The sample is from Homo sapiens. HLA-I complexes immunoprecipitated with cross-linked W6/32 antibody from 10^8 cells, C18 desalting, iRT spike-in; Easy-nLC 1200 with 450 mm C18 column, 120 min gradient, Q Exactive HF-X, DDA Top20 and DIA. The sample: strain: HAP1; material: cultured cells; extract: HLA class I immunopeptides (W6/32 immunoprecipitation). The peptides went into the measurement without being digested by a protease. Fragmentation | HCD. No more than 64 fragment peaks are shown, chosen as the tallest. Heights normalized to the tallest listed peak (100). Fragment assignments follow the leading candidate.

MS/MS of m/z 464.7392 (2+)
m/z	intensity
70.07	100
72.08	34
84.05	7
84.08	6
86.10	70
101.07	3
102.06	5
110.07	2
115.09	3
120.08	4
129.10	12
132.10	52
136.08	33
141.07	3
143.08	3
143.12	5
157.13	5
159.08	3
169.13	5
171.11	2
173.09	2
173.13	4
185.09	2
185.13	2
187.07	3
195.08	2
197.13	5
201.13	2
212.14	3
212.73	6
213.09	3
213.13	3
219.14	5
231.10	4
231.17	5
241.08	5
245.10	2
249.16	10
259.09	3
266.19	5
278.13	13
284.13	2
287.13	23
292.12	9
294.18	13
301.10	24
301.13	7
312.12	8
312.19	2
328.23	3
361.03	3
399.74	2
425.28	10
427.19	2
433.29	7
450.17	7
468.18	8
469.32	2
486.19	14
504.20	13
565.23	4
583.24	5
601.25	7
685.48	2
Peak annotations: y1 (132.10); y2 (231.17); y3 (328.23); y4 (425.28); b2 (259.09); b5 (504.20); b6 (601.25); b2-H2O (241.08); b3-H2O (312.12); b5-H2O (486.19); b6-H2O (583.24); a1 (102.06); a2 (231.10); AS-H2O internal (141.07); AS internal (159.08); PV-CO internal (169.13); SP internal (185.09); PV internal (197.13); PPV internal (294.18); imm. P (70.07); imm. V (72.08); imm. E-H2O (84.05); imm. L/I (86.10)
Sequence: EEASSPPVL
Estimated probability: 99%
Modified residues: none
Chemical formula: C40H65N9O16
Calculated monoisotopic mass: 927.4549 Da
Error: +9.6 ppm
Bond coverage: 5 of 8
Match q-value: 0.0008
Organism: Homo sapiens